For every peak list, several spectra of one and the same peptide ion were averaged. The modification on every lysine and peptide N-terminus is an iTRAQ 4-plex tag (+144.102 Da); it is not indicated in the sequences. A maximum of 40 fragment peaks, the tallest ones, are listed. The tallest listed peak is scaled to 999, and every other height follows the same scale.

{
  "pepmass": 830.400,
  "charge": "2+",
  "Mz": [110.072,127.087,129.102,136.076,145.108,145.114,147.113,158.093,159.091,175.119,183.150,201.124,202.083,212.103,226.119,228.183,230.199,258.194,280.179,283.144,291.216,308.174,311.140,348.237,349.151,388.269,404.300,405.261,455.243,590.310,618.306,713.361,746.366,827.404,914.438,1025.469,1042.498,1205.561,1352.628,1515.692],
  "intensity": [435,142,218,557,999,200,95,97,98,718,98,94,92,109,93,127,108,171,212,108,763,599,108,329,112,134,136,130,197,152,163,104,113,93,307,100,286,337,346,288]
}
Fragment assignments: 175.119 y1, 713.361 y5, 827.404 y6, 914.438 y7, 1042.498 y8, 1205.561 y9, 1352.628 y10, 308.174 b1, 455.243 b2, 618.306 b3, 746.366 b4, 158.093 y1-NH3, 1025.469 y8-NH3, 280.179 a1, 590.310 a3, 202.083 internal SN, 283.144 internal FY-CO, 311.140 internal FY, 349.151 internal SNF, 136.076 imm Y, 145.108 whole tag
Suggested sequence: YFYQSNFYVER
Certainty: 0.99
Chemical formula: C77[13C]3H106N17[15N]O21; Intensity explained: 61%

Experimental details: The biological material was derived from Plasmodium falciparum. Fragmentation technique: HCD.